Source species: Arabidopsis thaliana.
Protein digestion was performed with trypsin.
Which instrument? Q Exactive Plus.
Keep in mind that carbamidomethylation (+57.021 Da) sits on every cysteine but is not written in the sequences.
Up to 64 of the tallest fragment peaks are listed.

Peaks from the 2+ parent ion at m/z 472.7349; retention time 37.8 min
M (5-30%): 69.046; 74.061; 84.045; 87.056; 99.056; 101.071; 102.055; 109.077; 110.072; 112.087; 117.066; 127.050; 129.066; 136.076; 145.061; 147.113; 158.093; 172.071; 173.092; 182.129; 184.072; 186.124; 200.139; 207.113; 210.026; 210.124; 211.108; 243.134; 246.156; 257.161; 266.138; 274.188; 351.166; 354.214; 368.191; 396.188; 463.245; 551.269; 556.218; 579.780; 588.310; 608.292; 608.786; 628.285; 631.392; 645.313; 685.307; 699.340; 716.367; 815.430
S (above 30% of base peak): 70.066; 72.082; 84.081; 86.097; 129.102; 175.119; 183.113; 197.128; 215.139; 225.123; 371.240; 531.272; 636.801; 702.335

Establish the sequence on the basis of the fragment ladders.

The precursor at m/z 472.7349 with charge 2+ has a neutral mass of 943.455 Da.

The y series goes from the C-terminus, and its starting value is water plus a proton (19.018):
y1 175.119: +156.101 = R
y2 274.188: +99.069 = V
y3 371.240: +97.052 = P
y4 531.272: +160.032 = C(+57.02)
y5 645.313: +114.041 = N
y6 702.335: +57.022 = G
From the final y ion to the whole peptide (MH+): 242.13 = a gap that may be E + L/I, or K + N (this step gives no order)

Combined: {242.13}GNCPVR. These steps give only the mass of each gap.

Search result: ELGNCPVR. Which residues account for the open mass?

Gap 242.13 -> EL (242.127)
Total: 943.455 Da calculated, 943.455 Da from the precursor.

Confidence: 99%
Marked peaks: 70.07 is Imm-P | 72.08 is Imm-V | 84.05 is Imm-E-H2O | 86.10 is Imm-L/I | 87.06 is Imm-N | 102.06 is a1 | 112.09 is Imm-R-NH3 | 158.09 is y1-NH3 | 172.07 is GN internal | 175.12 is y1 | 197.13 is PV internal | 215.14 is a2 | 225.12 is b2-H2O | 243.13 is b2 | 257.16 is y2-NH3 | 266.14 is y4++ | 274.19 is y2 | 354.21 is y3-NH3 | 371.24 is y3 | 396.19 is b4-H2O | 531.27 is y4 | 556.22 is b5-H2O | 628.29 is y5-NH3 | 645.31 is y5 | 685.31 is y6-NH3 | 702.34 is y6